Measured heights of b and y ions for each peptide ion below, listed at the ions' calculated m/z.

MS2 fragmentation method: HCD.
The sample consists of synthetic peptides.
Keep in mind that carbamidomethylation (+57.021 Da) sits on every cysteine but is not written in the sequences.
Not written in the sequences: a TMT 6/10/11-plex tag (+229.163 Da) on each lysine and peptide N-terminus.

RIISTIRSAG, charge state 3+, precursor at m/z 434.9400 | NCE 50
```
147.076 , 23 y2+
193.639 , 100 b1++
234.108 , 6 y3+
250.181 , 11 b2++
306.723 , 13 b3++
350.239 , 24 b4++
386.271 , 38 b1+
390.210 , 28 y4+
400.763 , 37 b5++
459.274 , 5 y9++
499.355 , 10 b2+
503.294 , 28 y5+
604.341 , 20 y6+
612.439 , 3 b3+
614.390 , 3 b9++
691.373 , 30 y7+
699.471 , 6 b4+
800.519 , 10 b5+
804.457 , 10 y8+
913.603 , 2 b6+
917.541 , 5 y9+
```

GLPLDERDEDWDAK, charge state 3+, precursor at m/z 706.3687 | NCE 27
```
287.192 , 1 b1+
376.276 , 3 y1+
400.276 , 8 b2+
447.313 , 17 y2+
505.795 , 2 b7++
562.340 , 3 y3+
563.309 , 5 b8++
610.413 , 1 b4+
627.830 , 3 b9++
632.312 , 5 y8++
685.344 , 44 b10++
696.833 , 100 y9++
725.440 , 43 b5+
748.419 , 19 y4+
835.897 , 15 b12++
854.482 , 2 b6+
859.415 , 4 y12++
863.446 , 2 y5+
992.489 , 1 y6+
```

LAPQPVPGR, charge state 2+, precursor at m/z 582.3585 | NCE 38
```
175.119 , 37 y1+
232.140 , 3 y2+
329.193 , 53 y3+
343.254 , 100 b1+
375.716 , 1 y7++
411.235 , 2 y8++
414.291 , 100 b2+
428.262 , 2 y4+
511.344 , 4 b3+
525.314 , 26 y5+
639.403 , 46 b4+
653.373 , 2 y6+
736.456 , 2 b5+
750.426 , 43 y7+
821.463 , 24 y8+
835.524 , 12 b6+
989.598 , 3 b8+
```

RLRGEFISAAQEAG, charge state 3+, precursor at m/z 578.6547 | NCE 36
```
147.076 , 39 y2+
276.119 , 3 y3+
386.271 , 3 b1+
421.264 , 14 b5++
494.798 , 8 b6++
551.340 , 10 b7++
594.856 , 28 b8++
630.375 , 87 b9++
665.893 , 100 b10++
729.923 , 79 b11++
794.444 , 31 b12++
```